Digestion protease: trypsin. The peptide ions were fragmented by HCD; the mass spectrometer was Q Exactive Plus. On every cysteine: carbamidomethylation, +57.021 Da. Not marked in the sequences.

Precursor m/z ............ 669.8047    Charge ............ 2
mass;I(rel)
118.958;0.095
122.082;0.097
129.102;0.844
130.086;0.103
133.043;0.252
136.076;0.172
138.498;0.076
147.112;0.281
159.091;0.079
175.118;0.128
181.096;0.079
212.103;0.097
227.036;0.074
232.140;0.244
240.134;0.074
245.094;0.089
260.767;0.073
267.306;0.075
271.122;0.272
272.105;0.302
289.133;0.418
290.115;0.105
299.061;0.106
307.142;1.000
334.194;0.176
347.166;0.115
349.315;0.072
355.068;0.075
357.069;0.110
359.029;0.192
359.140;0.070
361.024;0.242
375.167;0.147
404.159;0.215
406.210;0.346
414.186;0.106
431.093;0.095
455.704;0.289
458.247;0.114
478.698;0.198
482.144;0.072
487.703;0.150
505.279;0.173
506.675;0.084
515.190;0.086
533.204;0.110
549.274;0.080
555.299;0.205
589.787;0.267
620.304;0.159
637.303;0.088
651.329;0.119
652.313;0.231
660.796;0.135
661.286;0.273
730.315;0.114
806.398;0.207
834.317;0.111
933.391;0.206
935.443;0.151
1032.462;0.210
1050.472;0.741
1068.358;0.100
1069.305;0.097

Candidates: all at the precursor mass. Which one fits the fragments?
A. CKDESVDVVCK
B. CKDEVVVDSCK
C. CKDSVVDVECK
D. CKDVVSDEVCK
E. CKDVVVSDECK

The answer is A.

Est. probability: 99%
Labelled peaks: 147.112 is y1; 307.142 is y2; 406.210 is y3; 505.279 is y4; 620.304 is y5; 806.398 is y7; 935.443 is y8; 1050.472 is y9; 589.787 is y10++; 289.133 is b2; 404.159 is b3; 533.204 is b4; 834.317 is b7; 933.391 is b8; 1032.462 is b9; 129.102 is y1-H2O; 130.086 is y1-NH3; 290.115 is y2-NH3; 271.122 is b2-H2O; 272.105 is b2-NH3; 515.190 is b4-H2O; 133.043 is a1; 660.796 is prec-H2O++; 661.286 is prec-NH3++